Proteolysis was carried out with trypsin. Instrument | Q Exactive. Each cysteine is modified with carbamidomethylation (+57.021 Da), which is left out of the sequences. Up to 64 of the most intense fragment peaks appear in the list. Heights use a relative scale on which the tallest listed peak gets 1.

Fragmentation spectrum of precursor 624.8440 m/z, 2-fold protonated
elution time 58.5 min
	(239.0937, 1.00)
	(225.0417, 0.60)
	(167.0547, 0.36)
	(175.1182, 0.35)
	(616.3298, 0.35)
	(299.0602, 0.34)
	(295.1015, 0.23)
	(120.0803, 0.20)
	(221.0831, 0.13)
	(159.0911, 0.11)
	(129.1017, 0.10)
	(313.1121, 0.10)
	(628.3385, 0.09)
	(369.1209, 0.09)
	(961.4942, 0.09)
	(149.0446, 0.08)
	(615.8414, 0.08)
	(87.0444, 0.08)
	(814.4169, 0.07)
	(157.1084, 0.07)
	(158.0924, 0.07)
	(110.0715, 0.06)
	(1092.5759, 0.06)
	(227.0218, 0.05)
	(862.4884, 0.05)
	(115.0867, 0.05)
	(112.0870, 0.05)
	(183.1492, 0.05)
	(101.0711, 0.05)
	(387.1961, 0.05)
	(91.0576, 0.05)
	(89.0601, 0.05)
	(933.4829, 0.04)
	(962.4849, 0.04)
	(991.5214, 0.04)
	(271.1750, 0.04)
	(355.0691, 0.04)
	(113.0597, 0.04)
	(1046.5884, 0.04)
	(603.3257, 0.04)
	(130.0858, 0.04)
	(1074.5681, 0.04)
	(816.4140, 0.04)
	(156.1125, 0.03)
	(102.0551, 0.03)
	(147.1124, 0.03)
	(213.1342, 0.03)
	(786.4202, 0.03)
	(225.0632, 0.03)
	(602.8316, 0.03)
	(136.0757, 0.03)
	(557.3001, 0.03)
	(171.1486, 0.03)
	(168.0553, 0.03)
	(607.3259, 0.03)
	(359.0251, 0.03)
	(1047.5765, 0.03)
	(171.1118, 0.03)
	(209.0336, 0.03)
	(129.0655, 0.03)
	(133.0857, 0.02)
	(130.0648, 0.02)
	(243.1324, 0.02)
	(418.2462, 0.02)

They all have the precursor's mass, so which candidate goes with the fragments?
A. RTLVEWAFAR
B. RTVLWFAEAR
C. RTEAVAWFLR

RTEAVAWFLR, option C. Matched b and y ions by option: 4 for A, 4 for B and 8 for C.

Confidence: secure
Peak identities: Imm-E at 102.06, Imm-R-NH3 at 112.09, Imm-F at 120.08, y1-H2O at 157.11, y1-NH3 at 158.09, Imm-W at 159.09, y1 at 175.12, y2-NH3 at 271.18, b3 at 387.20, y3-NH3 at 418.25, b5 at 557.30, prec-H2O^2+ at 615.84, prec-NH3^2+ at 616.33, b6 at 628.34, a7 at 786.42, b7 at 814.42, y7 at 862.49, b9 at 1074.57, y9 at 1092.58